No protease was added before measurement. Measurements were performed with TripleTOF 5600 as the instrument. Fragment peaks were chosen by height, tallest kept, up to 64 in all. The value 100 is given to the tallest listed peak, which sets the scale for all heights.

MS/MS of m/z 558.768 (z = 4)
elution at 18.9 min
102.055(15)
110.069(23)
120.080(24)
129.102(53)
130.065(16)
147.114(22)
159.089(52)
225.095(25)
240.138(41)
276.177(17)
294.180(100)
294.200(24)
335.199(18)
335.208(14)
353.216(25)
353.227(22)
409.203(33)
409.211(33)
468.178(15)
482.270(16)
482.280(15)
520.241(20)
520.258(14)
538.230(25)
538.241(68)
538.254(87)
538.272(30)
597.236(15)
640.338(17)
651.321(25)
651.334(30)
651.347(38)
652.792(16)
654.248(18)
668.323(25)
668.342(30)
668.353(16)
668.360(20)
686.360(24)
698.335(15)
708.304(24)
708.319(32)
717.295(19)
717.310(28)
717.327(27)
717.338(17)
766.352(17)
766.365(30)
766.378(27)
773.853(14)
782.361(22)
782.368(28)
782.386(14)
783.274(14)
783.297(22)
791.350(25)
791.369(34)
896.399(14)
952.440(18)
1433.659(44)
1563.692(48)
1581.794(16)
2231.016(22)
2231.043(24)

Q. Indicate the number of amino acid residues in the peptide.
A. Residues: 18.

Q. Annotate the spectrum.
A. 147.114 (y1 +K), 294.180 (y2 +F), 409.211 (y3 +D), 538.254 (y4 +E), 651.334 (y5 +I), 766.365 (y6 +D), 952.440 (y8 +DA), 652.792 (y11++ +SHQ), 717.310 (y12++ +E), 773.853 (y13++ +L), 686.360 (b5), 698.335 (b11++), 791.369 (b13++ +AD), 129.102 (y1-H2O), 520.241 (y4-H2O), 708.304 (y12-H2O++), 240.138 (b2-H2O), 353.216 (b3-H2O), 482.270 (b4-H2O), 668.342 (b5-H2O), 1563.692 (b13-H2O), 782.361 (b13-H2O++), 102.055 (a1), 110.069 (immonium H), 120.080 (immonium F), 159.089 (immonium W)

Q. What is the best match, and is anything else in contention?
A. EKIEWLESHQDADIEDFK [99%]

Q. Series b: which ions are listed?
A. b5, b11 and b13.

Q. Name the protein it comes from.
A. Endoplasmic reticulum chaperone BiP (HSPA5, P11021), residues 600 to 617.

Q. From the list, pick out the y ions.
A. y1, y2, y3, y4, y5, y6, y8, y11, y12 and y13.

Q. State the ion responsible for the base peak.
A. The annotation at m/z 294.180 is y2, which stands for the last 2 residues (FK), charge 1+.